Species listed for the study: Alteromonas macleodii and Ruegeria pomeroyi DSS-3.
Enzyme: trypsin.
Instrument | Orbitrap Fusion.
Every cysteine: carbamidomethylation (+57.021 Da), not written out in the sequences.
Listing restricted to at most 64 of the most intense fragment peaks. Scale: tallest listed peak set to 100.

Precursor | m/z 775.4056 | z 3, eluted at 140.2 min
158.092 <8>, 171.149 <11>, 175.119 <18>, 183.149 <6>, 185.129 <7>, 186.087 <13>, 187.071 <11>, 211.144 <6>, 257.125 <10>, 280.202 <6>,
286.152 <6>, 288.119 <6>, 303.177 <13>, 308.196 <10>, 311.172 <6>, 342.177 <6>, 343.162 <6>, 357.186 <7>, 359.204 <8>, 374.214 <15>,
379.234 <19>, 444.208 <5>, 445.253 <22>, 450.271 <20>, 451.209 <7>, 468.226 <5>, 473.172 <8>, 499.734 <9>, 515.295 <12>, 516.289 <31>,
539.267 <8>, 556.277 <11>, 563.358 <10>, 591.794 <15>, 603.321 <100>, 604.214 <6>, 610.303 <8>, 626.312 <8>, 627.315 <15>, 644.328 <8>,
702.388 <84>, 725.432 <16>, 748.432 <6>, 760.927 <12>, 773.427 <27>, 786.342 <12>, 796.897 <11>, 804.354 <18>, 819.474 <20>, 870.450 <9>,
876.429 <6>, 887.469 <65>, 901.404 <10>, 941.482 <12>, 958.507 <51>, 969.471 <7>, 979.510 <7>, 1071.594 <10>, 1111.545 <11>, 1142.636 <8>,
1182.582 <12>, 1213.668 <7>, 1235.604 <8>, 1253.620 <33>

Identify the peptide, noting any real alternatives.
GVGETSICPPLAAIANAVSAAAGAR
Probability: 99%

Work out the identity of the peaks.
| m/z | ion |
|---|---|
| 158.092 | y1-NH3 |
| 175.119 | y1 |
| 183.149 | int(PL-CO) |
| 185.129 | int(LA) |
| 186.087 | int(AN) |
| 187.071 | int(GE) |
| 211.144 | int(PL) |
| 257.125 | int(ANA) |
| 286.152 | y3-NH3 |
| 288.119 | int(GET) |
| 303.177 | y3 |
| 308.196 | int(PPL) |
| 343.162 | b4 |
| 357.186 | y4-NH3 |
| 374.214 | y4 |
| 379.234 | int(PPLA) |
| 444.208 | b5 |
| 445.253 | y5 |
| 450.271 | int(PPLAA) |
| 468.226 | int(ICPP) |
| 516.289 | y6 |
| 563.358 | int(PPLAAI) |
| 603.321 | y7 |
| 626.312 | b7-H2O |
| 644.328 | b7 |
| 702.388 | y8 |
| 760.927 | y17++ |
| 773.427 | y9 |
| 786.342 | b8-H2O |
| 804.354 | b8 |
| 870.450 | y10-NH3 |
| 887.469 | y10 |
| 901.404 | b9 |
| 941.482 | y11-NH3 |
| 958.507 | y11 |
| 1071.594 | y12 |
| 1111.545 | b11 |
| 1142.636 | y13 |
| 1182.582 | b12 |
| 1213.668 | y14 |
| 1235.604 | b13-H2O |
| 1253.620 | b13 |